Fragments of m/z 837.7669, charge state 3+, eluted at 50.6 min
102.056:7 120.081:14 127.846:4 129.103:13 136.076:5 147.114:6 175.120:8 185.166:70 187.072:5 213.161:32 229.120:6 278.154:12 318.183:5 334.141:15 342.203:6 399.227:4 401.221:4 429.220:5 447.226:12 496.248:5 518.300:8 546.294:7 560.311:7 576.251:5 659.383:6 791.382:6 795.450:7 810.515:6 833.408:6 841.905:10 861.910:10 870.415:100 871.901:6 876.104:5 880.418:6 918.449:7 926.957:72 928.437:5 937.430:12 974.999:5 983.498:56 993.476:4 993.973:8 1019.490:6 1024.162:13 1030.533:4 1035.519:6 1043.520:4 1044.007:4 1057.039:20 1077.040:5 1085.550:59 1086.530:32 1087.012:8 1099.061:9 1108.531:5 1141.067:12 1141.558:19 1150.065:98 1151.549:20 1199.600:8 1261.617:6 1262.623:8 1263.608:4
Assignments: y(1) +R at 175.120 | y(12)++ at 791.382 | y(13)++ +T at 841.905 | y(14)++ +G at 870.415 | y(15)++ +I at 926.957 | y(16)++ +L at 983.498 | y(17)++ +F at 1057.039 | y(18)++ +G at 1085.550 | y(19)++ +E at 1150.065 | y(20)++ +V at 1199.600 | b(2) +LV at 213.161 | b(3) +E at 342.203 | b(4) +G at 399.227 | b(5) +F at 546.294 | b(6) +L at 659.383 | y(14)-NH3++ at 861.910 | y(15)-NH3++ at 918.449 | y(16)-NH3++ at 974.999 | y(18)-NH3++ at 1077.040 | y(19)-H2O++ at 1141.067 | y(19)-NH3++ at 1141.558 | a(2) at 185.166 | a(5) at 518.300 | internal EG at 187.072 | internal VE at 229.120 | internal GFL at 318.183 | internal EGF at 334.141 | internal EGFL at 447.226 | immonium E at 102.056 | immonium F at 120.081
Suggested sequence: LVEGFLIGTMQVENFMSHFRR [99%]
Modified residues: none | Molecular formula: C113H175N31O30S2 | Theoretical neutral mass: 2510.2563 Da | Matched intensity: 73% | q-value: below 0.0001 | Neutral mass: 2510.279 Da

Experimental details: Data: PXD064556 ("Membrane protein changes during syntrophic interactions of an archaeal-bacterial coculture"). Species in the dataset: Nitratidesulfovibrio vulgaris str. Hildenborough and Methanococcus maripaludis S2. Sample details: material: whole cells; medium: CCMA medium, anaerobic, 37 °C; time: stationary phase. The sample was digested using trypsin. The mass spectrometer used was Orbitrap Exploris 480, with HCD as the fragmentation method.